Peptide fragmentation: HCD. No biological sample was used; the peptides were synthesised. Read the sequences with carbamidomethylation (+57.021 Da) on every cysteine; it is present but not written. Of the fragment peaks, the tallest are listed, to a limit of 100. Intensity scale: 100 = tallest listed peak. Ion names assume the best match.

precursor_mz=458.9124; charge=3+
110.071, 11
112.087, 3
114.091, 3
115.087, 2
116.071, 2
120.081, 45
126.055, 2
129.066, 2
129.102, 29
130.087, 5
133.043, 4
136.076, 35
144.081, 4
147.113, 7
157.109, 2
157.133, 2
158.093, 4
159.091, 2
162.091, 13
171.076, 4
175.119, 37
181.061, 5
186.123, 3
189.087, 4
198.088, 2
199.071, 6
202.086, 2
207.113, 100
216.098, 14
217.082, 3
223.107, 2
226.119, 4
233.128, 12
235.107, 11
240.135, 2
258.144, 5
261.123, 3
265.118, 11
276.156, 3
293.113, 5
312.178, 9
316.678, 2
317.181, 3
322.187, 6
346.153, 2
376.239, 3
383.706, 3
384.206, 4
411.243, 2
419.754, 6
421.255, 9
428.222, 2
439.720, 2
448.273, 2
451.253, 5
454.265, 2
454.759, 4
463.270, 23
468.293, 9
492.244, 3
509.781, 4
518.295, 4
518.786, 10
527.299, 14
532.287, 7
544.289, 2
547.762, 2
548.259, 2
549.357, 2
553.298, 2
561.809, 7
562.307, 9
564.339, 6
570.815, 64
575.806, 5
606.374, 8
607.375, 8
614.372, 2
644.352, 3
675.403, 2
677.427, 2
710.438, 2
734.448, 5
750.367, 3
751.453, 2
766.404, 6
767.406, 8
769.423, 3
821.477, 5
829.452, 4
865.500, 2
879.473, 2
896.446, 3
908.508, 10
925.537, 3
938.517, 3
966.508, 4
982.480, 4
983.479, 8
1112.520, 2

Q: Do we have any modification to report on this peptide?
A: The answer is no.

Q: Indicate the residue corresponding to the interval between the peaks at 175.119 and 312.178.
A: Peak-to-peak difference 137.059; matches histidine (H), residue mass 137.059.

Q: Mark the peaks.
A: 110.071: immonium H, 112.087: immonium R-NH3, 120.081: immonium F, 157.109: y1-H2O+, 158.093: y1-NH3+, 175.119: y1+, 198.088: SQ-H2O internal, 207.113: a2+, 216.098: SQ internal, 235.107: b2+, 240.135: SGL-H2O internal, 258.144: SGL internal, 312.178: y2+, 376.239: y6++, 411.243: y7-NH3++, 419.754: y7++, 451.253: y3-NH3+, 454.265: y8-H2O++, 454.759: y8-NH3++, 463.270: y8++, 518.295: y9-H2O++, 518.786: y9-NH3++, 527.299: y9++, 561.809: y10-H2O++, 562.307: y10-NH3++, 564.339: y4-NH3+, 570.815: y10++, 644.352: y11++, 677.427: y5-NH3+, 734.448: y6-NH3+, 821.477: y7-NH3+, 908.508: y8-NH3+, 925.537: y8+

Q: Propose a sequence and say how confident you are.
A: {"SFSQSSGLLRHR": "99%"}

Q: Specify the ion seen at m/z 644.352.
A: Ion: y11++. m/z: 644.352. Corresponds to the last 11 residues (FSQSSGLLRHR), charge 2+.

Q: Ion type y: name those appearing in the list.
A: y1, y2, y6, y7, y8, y9, y10 and y11.